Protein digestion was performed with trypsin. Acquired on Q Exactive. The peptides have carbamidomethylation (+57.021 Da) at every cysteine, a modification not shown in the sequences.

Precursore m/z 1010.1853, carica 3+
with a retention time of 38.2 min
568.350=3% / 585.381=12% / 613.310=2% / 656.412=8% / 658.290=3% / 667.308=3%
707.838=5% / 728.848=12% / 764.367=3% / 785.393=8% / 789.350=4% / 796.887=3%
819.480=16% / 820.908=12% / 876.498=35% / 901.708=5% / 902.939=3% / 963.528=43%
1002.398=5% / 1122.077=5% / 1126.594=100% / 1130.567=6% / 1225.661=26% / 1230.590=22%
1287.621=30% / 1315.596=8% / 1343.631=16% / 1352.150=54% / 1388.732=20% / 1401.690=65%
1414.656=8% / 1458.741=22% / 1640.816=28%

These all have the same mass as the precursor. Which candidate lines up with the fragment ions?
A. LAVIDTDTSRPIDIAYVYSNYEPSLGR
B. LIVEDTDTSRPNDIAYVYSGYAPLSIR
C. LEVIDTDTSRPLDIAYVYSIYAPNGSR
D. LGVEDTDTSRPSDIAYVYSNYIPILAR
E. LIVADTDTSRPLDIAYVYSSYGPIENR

Option: B; peptide: LIVEDTDTSRPNDIAYVYSGYAPLSIR. Compare the matched b and y ions: 0 for A, 17 for B, 4 for C, 1 for D and 2 for E.

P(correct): 0.99
Peak identities:
y5-NH3	568.35
y5	585.38
y6	656.41
b13++	728.85
b14++	785.39
y7	819.48
b15++	820.91
y8	876.50
y9	963.53
y20++	1122.08
y10	1126.59
b10	1130.57
y11	1225.66
y23++	1287.62
y24-NH3++	1343.63
y24++	1352.15
y12	1388.73
y25++	1401.69
b15	1640.82